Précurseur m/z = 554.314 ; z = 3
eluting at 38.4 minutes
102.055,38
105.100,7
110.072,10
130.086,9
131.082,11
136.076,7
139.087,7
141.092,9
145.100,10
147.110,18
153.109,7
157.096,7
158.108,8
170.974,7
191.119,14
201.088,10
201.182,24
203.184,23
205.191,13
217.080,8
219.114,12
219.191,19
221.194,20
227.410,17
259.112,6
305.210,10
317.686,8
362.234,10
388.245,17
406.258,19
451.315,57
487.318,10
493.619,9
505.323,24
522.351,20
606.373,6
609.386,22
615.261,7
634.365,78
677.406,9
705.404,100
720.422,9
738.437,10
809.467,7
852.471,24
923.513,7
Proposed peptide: [iTRAQ8plex]-TVEAFAESAK[iTRAQ8plex] [99%]
Calculated mass: 1659.9293 Da
Matched intensity: 60%
Bonds covered: 9 of 9
Species: Capra hircus
Order taken from the database: none
Ion assignments: immonium E = 102.055, int(EA) = 201.088, int(ES) = 217.080, intact tag = 305.210, b1 = 406.258, y1 = 451.315, b2-H2O = 487.318, b2 = 505.323, y2 = 522.351, a3 = 606.373, y3 = 609.386, b3 = 634.365, a4 = 677.406, b4 = 705.404, y4-H2O = 720.422, y4 = 738.437, y5 = 809.467, b5 = 852.471, b6 = 923.513

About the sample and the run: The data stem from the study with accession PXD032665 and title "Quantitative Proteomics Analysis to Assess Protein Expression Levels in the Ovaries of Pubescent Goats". Sample source (organism): Capra hircus. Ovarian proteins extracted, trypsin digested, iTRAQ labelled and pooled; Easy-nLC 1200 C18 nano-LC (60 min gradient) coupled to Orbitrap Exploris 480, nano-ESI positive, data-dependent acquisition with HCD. Sample conditions: strain: Anhui white goat; material: ovary; itraq mix: prepubertal and pubertal ovaries. Cleaved with trypsin.